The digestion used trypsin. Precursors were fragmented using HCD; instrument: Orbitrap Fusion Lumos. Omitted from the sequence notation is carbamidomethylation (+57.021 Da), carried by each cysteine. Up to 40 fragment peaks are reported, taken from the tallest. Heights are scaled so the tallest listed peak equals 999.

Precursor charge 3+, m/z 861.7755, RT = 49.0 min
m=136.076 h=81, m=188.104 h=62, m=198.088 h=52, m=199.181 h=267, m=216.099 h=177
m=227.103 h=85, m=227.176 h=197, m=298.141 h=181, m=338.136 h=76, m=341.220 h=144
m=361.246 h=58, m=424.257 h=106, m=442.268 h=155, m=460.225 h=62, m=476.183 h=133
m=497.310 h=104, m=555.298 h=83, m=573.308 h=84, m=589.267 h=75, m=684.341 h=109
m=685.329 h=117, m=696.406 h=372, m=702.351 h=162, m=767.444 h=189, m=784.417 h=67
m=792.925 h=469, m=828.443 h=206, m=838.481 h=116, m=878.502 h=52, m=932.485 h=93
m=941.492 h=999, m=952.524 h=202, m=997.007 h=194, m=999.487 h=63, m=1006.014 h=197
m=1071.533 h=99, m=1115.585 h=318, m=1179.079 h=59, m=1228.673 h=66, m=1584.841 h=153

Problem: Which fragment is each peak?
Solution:
* 361.246 = y3
* 696.406 = y6
* 767.444 = y7
* 838.481 = y8
* 952.524 = y9
* 1115.585 = y10
* 1228.673 = y11
* 1584.841 = y15
* 792.925 = y15++
* 828.443 = y16++
* 941.492 = y18++
* 1006.014 = y19++
* 1071.533 = y20++
* 1179.079 = y22++
* 227.176 = b2
* 341.220 = b3
* 442.268 = b4
* 573.308 = b5
* 702.351 = b6
* 999.487 = b9
* 784.417 = y15-NH3++
* 932.485 = y18-H2O++
* 997.007 = y19-H2O++
* 424.257 = b4-H2O
* 555.298 = b5-H2O
* 684.341 = b6-H2O
* 685.329 = b6-NH3
* 199.181 = a2
* 188.104 = NT-CO internal
* 198.088 = NT-H2O internal
* 216.099 = NT internal
* 227.103 = EP internal
* 298.141 = PEA internal
* 460.225 = LNTM internal
* 476.183 = NTME internal
* 136.076 = immonium Y

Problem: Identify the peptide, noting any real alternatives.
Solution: LLNTMEPEAPGTTIYNAAPTHTIK
ID confidence: 99%
Runners-up: none in contention